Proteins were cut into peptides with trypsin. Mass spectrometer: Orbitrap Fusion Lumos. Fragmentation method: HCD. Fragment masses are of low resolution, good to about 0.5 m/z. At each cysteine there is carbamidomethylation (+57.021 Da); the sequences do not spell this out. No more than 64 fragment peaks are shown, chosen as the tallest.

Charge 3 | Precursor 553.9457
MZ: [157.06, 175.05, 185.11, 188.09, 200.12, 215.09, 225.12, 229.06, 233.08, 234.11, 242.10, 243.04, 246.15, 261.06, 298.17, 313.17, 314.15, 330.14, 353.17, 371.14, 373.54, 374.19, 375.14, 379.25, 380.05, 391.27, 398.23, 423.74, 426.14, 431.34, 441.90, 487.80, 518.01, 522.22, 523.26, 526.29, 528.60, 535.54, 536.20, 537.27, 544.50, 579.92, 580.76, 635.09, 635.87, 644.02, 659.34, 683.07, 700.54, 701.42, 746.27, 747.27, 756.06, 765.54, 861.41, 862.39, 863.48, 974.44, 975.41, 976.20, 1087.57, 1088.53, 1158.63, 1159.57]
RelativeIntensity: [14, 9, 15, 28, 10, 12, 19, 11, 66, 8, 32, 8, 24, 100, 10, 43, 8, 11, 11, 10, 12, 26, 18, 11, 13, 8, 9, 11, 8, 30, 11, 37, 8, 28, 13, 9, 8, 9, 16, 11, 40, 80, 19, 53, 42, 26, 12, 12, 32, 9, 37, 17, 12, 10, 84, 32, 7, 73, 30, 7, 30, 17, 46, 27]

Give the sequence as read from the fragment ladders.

Precursor record: m/z 553.9457 | charge 3+ | neutral mass 1658.815 Da.

y series, read from the C-terminus, starting from water plus a proton (19.018):
y1 175.05: +156.03 = R
y2 246.15: +71.10 = A
y4 522.22: +276.07 = a gap (could be E + F, or E + M(+15.99), or L/I + Y, in either order)
y5 659.34: +137.12 = H
y6 746.27: +86.93 = S
y7 861.41: +115.14 = D
y8 974.44: +113.03 = L/I
y9 1087.57: +113.13 = L/I
y10 1158.63: +71.06 = A
From the last y ion to the whole peptide (MH+): 501.19 = a gap, left open

Here is the b series, read from the N-terminus and starting from a proton (1.007):
b2 261.06: +260.05 = a gap (could be E + M, or F + L/I, or L/I + M(+15.99), or P + Y, in either order)
b3 374.19: +113.13 = L/I

Given the precursor mass, the b ion at 374.19 and the y ion at 1158.63 break bonds that are 128.01 apart: K/Q

What the steps support is [gap 260.05]L(K/Q)ALLDSH[gap 276.07]AR; they leave the rest open. L stands for leucine or isoleucine, which have the same mass.

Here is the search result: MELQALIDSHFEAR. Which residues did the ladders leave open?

- ME: calculated 260.083, observed 260.05
- FE: calculated 276.111, observed 276.07
The peptide's calculated mass is 1658.809 Da.

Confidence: firm
Peak annotations:
157.06	y1-H2O
175.05	y1
188.09	y3^2 or b3^2
233.08	a2
246.15	y2
261.06	b2
330.14	y5^2
374.19	b3
391.27	b7-H2O^2
431.34	y7^2
487.80	y8^2
522.22	y4
544.50	y9^2
579.92	y10^2
644.02	y11^2
659.34	y5
700.54	y12^2
746.27	y6
747.27	y6 M+1
756.06	y13-H2O^2
861.41	y7
862.39	y7 M+1
974.44	y8
975.41	y8 M+1
1087.57	y9
1088.53	y9 M+1
1158.63	y10
1159.57	y10 M+1